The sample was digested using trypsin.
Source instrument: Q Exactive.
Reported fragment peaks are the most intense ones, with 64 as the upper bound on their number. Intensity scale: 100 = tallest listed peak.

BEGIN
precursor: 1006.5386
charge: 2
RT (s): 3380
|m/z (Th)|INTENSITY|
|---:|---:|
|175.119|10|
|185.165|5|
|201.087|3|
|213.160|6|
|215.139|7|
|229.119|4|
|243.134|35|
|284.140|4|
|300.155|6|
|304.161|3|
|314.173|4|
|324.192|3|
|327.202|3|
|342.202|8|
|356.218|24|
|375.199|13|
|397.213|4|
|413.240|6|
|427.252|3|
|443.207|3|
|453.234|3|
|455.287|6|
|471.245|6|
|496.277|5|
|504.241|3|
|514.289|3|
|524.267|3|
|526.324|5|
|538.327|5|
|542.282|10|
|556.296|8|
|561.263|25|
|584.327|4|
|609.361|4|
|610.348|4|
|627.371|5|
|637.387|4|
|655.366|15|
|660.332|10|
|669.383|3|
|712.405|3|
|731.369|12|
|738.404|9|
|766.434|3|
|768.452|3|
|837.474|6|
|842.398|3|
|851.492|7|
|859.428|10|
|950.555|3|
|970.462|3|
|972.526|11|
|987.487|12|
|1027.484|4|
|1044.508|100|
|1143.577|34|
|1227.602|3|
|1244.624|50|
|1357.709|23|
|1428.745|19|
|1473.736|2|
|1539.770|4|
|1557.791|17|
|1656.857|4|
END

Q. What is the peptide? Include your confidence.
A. IELVEALTVGQQAVGEAER
How sure: secure, 99%
Other candidates: none

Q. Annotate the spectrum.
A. {"y1": 175.119, "y2": 304.161, "y3": 375.199, "y4": 504.241, "y5": 561.263, "y6": 660.332, "y7": 731.369, "y8": 859.428, "y9": 987.487, "y10": 1044.508, "y11": 1143.577, "y12": 1244.624, "y13": 1357.709, "y14": 1428.745, "y15": 1557.791, "y16": 1656.857, "b2": 243.134, "b3": 356.218, "b4": 455.287, "b5": 584.327, "b6": 655.366, "b7": 768.452, "y8-NH3": 842.398, "y9-NH3": 970.462, "y10-NH3": 1027.484, "y12-NH3": 1227.602, "y15-H2O": 1539.770, "b8-H2O": 851.492, "b9-H2O": 950.555, "a2": 215.139, "a6": 627.371, "int. LV-CO": 185.165, "int. EA": 201.087, "int. LV": 213.160, "int. VE": 229.119, "int. VEA": 300.155, "int. EAL": 314.173, "int. ELV-H2O": 324.192, "int. ELV": 342.202, "int. LVEA": 413.240, "int. ELVE": 471.245}

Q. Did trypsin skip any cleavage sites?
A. The peptide contains none.

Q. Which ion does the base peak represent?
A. You are looking at y10 at m/z 1044.508, which corresponds to the last 10 residues (GQQAVGEAER), charge 1+.

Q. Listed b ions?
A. b2, b3, b4, b5, b6 and b7.

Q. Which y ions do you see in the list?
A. y1, y2, y3, y4, y5, y6, y7, y8, y9, y10, y11, y12, y13, y14, y15 and y16.